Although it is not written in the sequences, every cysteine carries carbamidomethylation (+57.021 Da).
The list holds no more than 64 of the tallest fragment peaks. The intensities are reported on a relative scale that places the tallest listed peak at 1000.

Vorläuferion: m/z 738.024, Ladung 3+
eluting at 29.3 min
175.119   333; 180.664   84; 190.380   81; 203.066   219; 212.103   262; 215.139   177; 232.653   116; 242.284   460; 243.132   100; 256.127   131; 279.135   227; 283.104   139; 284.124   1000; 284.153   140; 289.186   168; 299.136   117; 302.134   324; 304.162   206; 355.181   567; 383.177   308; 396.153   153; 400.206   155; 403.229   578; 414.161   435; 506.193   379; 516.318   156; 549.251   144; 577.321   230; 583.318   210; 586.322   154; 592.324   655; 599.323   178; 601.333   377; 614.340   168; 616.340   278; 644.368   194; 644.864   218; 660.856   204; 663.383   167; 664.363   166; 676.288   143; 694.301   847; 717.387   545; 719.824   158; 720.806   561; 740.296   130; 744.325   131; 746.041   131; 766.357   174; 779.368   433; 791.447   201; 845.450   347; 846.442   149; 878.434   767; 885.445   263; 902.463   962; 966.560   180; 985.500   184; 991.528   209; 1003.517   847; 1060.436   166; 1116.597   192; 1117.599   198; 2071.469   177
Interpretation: DSVFPNSDSFLTGQTNVVER
Chance of being right: 0.99
PTMs: none
Calculated mass: 2211.0444 Da
Intensity explained: 38%
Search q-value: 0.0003
Measured neutral mass: 2211.050 Da
Order not shown by the fragments: D1-S2, F4-F10, N16-V17
Annotated peaks: 175.12 is y1; 203.07 is b2; 284.12 is b3-H2O; 299.14 is internal PNS; 302.13 is b3; 304.16 is y2; 403.23 is y3; 414.16 is internal PNSD; 616.34 is y5; 717.39 is y6; 845.45 is y7; 885.45 is y8-NH3; 902.46 is y8; 985.50 is y9-H2O; 1003.52 is y9; 1116.60 is y10; 1117.60 is y10 iso1
Likely also present: LGEHNIDVLEGNEQFINAAK [z=3] - 289.19 is y3; 663.38 is y6; 779.37 is b7; 878.43 is b8

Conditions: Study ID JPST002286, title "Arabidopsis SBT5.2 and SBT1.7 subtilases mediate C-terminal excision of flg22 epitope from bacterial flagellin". Recorded for this sample: organism: Arabidopsis thaliana; strain: Columbia; material: native 2D gel piece of submerged culture medium; genotype: wild type; medium: B5 liquid medium with 1% sucrose; extract: in-gel Lys-C/trypsin digest. Proteolytic enzyme: trypsin. The instrument in this experiment was Q Exactive; ions were fragmented by HCD.